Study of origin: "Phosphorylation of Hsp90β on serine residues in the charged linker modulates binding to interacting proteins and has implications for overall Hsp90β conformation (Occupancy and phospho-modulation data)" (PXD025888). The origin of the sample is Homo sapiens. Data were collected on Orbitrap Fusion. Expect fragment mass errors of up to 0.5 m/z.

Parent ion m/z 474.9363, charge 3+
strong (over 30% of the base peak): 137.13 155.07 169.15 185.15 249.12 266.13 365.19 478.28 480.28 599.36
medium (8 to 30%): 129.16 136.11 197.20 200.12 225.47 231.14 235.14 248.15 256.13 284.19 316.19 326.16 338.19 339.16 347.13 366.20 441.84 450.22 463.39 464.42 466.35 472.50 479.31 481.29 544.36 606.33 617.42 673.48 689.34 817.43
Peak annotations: 155.07 = y1, 284.19 = y2, 480.28 = y4, 617.42 = y5, 817.43 = y7, 316.19 = y8^3+, 266.13 = b2, 365.19 = b3, 478.28 = b4, 606.33 = b5, 472.50 = b8^2+, 137.13 = y1-H2O, 599.36 = y5-H2O, 248.15 = b2-H2O, 249.12 = b2-NH3, 689.34 = b6-H2O, 481.29 = y4 isotope
Putative peptide: HQVIQTVHPVEK[Label:13C(6)15N(2)] 0.99
Mods: a heavy SILAC label on K12 | Precursor error: +0.0 ppm | Share of listed intensity explained: 59% | Taxon: Homo sapiens | Order not fixed by the main ion series: H1-Q2, T6-V7, P9-V10